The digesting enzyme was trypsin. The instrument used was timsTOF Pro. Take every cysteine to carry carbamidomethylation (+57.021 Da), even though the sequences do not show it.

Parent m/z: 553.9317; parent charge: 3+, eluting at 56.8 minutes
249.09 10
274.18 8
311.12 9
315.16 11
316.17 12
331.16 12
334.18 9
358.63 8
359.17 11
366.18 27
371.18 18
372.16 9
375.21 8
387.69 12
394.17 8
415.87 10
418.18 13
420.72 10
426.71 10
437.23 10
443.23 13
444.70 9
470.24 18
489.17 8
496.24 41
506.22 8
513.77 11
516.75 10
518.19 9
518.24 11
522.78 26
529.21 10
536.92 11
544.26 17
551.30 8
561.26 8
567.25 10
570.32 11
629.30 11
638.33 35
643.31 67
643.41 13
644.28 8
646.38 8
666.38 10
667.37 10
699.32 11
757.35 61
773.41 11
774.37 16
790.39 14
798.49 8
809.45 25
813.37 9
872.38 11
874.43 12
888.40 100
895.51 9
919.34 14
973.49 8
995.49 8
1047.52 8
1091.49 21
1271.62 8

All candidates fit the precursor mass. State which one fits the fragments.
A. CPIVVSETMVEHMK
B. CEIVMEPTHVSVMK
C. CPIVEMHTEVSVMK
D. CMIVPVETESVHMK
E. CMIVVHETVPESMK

It is A, CPIVVSETMVEHMK. Compare the matched b and y ions: 8 for A, 1 for B, 3 for C, 1 for D and 1 for E.

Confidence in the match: 99%
Fragment annotation:
ion	m/z
y4	544.26
y5	643.31
y6	774.37
y6²⁺	387.69
y9	1091.49
b3	371.18
b4	470.24
b13²⁺	757.35
y11-H2O	1271.62
b5-H2O	551.30
b6-H2O	638.33
internal VEH	366.18